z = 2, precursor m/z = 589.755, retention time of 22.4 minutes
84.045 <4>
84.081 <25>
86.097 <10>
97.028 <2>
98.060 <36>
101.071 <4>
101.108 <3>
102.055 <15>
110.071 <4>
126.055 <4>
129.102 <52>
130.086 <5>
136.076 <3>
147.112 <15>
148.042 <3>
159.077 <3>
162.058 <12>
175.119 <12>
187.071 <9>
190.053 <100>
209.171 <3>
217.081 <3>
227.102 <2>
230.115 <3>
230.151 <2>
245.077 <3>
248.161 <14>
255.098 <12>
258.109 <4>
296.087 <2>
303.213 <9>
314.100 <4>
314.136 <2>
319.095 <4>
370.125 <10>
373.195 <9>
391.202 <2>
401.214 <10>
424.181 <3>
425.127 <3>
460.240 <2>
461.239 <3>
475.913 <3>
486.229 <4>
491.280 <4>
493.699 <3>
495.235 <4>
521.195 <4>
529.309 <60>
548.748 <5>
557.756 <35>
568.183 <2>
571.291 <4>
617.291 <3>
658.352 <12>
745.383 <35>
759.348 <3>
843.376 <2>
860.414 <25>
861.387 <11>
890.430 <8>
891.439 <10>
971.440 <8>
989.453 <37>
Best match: [+42.0106]-M[+15.9949]EDSEPERK
Reliability: firm
Lower-ranked matches: n/a
Modified residues: acetylation on the N-terminus and oxidation on M1 | Calculated monoisotopic mass: 1177.4921 Da | Explained intensity: 71% | Backbone bonds with an ion: 7 of 8 | Taxon: Mus musculus | Order not shown by the fragments: P6-E7
Annotation: 190.053 is b1+, 529.309 is y4+, 129.102 is y1-H2O+, 989.453 is y8+, 557.756 is parent-CH4SO++, 745.383 is y6+, 84.081 is K-NH3 immonium, 860.414 is y7+, 147.112 is y1+, 102.055 is E immonium, 255.098 is b2-CH4SO+, 658.352 is y5+, 162.058 is a1+, 370.125 is b3-CH4SO+, 373.195 is y6++, 303.213 is y2+, 971.440 is y8-H2O+, 130.086 is y1-NH3+, 84.045 is E-H2O immonium, 486.229 is y8-H2O++, 319.095 is b2+, 495.235 is y8++, 217.081 is int. SE, 101.108 is K immonium, 245.077 is int. ED, 843.376 is y7-NH3+, 314.136 is int. SEP, 227.102 is int. EP

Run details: The sample comes from Mus musculus. Experimental condition: strain: Pkd1 flox/flox; Pax8rtTA; TetOCre; material: primary kidney cell culture; extract: anti-Anks3 immunoprecipitate, 75 kDa gel band. Digestion of the proteins employed trypsin. The mass spectrometer used for acquisition was Q Exactive Plus.